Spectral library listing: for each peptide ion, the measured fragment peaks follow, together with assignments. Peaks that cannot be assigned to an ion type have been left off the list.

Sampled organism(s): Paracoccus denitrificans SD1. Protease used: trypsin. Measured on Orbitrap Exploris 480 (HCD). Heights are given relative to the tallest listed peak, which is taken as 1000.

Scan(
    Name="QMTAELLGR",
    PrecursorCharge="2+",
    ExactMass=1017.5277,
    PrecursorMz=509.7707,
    peaks={74.0607: (307, "imm T"), 84.0450: (136, "imm E-H2O"), 86.0970: (499, "imm L/I"), 101.0714: (182, "a1"), 102.0553: (94, "imm E"), 104.0533: (189, "imm M"), 145.0970: (99, "internal-TA-CO"), 158.0925: (52, "y1-NH3"), 173.0919: (158, "internal-TA"), 175.1190: (166, "y1"), 201.0869: (122, "internal-AE"), 215.1128: (46, "y2-NH3"), 232.1113: (234, "a2"), 232.1401: (322, "y2"), 242.0953: (228, "b2-H2O"), 243.0782: (81, "b2-NH3"), 260.1060: (101, "b2"), 302.1340: (91, "internal-TAE"), 343.1418: (55, "b3-H2O"), 344.1269: (219, "b3-NH3"), 345.2243: (268, "y3"), 415.1645: (102, "b4-NH3"), 458.3082: (489, "y4"), 500.7656: (1000, "prec-H2O^2+"), 544.2103: (49, "b5-NH3"), 569.3432: (70, "y5-H2O"), 587.3510: (492, "y5"), 658.3885: (401, "y6"), 759.4352: (887, "y7"), 890.4758: (124, "y8")}
)
P(correct): 0.99

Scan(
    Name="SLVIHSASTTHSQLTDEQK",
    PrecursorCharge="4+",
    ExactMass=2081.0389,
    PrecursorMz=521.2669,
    peaks={147.1130: (51, "y1"), 173.1285: (1000, "a2"), 185.1649: (131, "internal-LV-CO"), 201.1233: (174, "b2"), 213.1595: (34, "internal-LV"), 223.1551: (21, "internal-IH-CO"), 225.0979: (53, "internal-HS"), 251.1498: (73, "internal-IH"), 257.1602: (35, "y2-H2O"), 258.1442: (64, "y2-NH3"), 275.1712: (63, "y2"), 300.1913: (19, "b3"), 350.2188: (111, "internal-VIH"), 386.2043: (50, "y3-H2O"), 404.2146: (51, "y3"), 437.2520: (19, "internal-VIHS"), 519.2390: (36, "y4"), 543.2614: (44, "y9^2+"), 557.2640: (306, "y15^3+"), 594.9603: (46, "y16^3+"), 620.2889: (58, "y5"), 627.9823: (109, "y17^3+"), 665.6763: (33, "y18^3+"), 687.8270: (40, "y12^2+"), 723.3443: (49, "y13^2+"), 723.8491: (50, "y13^2+ isotope"), 733.3716: (51, "y6"), 757.8596: (37, "y14-H2O^2+"), 758.3580: (42, "y14-H2O^2+ isotope"), 766.8619: (221, "y14^2+"), 826.3825: (39, "y15-H2O^2+"), 835.3936: (111, "y15^2+"), 861.4297: (35, "y7"), 948.4660: (119, "y8"), 1085.5220: (23, "y9")}
)
P(correct): 0.99

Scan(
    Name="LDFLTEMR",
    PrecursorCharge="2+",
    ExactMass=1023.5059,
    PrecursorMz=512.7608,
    peaks={74.0608: (17, "imm T"), 84.0451: (23, "imm E-H2O"), 86.0971: (1000, "imm L/I"), 104.0535: (37, "imm M"), 112.0872: (15, "imm R-NH3"), 120.0810: (722, "imm F"), 158.0924: (20, "y1-NH3"), 175.1190: (116, "y1"), 197.1286: (19, "internal-LT-H2O"), 201.1234: (240, "a2"), 215.1404: (16, "internal-LT"), 229.1183: (307, "b2"), 231.0981: (16, "internal-TE"), 233.1650: (130, "internal-FL-CO"), 235.1086: (20, "internal-DF-CO"), 261.1599: (44, "internal-FL"), 263.1038: (15, "internal-DF"), 289.1329: (34, "y2-NH3"), 306.1595: (175, "y2"), 376.1866: (104, "b3"), 435.2019: (72, "y3"), 536.2497: (509, "y4"), 631.3250: (18, "y5-H2O"), 649.3340: (299, "y5"), 796.4015: (418, "y6"), 893.4124: (20, "y7-H2O"), 911.4283: (302, "y7")}
)
P(correct): 0.99

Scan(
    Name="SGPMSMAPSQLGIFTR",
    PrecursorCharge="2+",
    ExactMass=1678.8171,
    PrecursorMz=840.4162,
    peaks={175.1188: (90, "y1"), 242.1131: (163, "b3"), 298.1208: (32, "internal-PMS-H2O"), 299.1711: (56, "internal-QLG"), 316.1318: (52, "internal-PMS"), 355.1422: (33, "b4-H2O"), 373.1522: (37, "b4"), 423.2340: (90, "y3"), 460.1858: (45, "b5"), 573.2155: (53, "b6-H2O"), 593.3415: (64, "y5"), 644.2524: (87, "b7-H2O"), 662.2633: (52, "b7"), 921.5111: (36, "y8"), 1001.5331: (32, "y9-NH3"), 1018.5671: (1000, "y9"), 1089.6019: (466, "y10"), 1220.6449: (238, "y11"), 1307.6783: (255, "y12"), 1438.7233: (45, "y13")}
)
P(correct): 0.99